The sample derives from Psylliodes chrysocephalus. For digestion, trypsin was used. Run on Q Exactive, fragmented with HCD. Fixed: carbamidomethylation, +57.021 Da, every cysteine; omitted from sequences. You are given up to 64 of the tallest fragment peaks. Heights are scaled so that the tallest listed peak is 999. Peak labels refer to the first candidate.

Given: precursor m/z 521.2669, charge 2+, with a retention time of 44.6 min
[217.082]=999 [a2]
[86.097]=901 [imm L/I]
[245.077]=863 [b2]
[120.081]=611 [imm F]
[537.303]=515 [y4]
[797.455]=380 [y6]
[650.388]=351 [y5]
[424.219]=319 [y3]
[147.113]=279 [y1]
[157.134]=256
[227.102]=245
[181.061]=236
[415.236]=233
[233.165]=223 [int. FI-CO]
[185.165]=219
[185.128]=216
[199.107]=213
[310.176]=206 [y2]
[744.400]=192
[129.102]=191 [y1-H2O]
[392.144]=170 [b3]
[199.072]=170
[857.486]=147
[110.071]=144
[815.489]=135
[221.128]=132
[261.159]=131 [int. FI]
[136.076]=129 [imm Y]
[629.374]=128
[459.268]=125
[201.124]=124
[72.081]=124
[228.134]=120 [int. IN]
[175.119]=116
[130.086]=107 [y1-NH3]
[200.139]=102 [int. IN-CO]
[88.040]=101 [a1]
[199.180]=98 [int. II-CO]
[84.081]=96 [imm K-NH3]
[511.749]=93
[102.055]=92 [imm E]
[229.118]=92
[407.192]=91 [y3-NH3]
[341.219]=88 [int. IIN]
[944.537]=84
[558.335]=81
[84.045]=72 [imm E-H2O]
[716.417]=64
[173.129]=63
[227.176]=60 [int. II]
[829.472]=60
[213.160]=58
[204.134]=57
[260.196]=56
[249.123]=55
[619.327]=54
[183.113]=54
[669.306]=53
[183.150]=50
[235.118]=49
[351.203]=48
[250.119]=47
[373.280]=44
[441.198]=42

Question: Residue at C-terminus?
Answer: That is lysine (K).

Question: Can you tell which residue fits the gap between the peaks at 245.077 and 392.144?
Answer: gap=147.067; residue=phenylalanine (F); residue mass=147.068

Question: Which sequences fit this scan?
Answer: {"DEFIINYK": "99%"}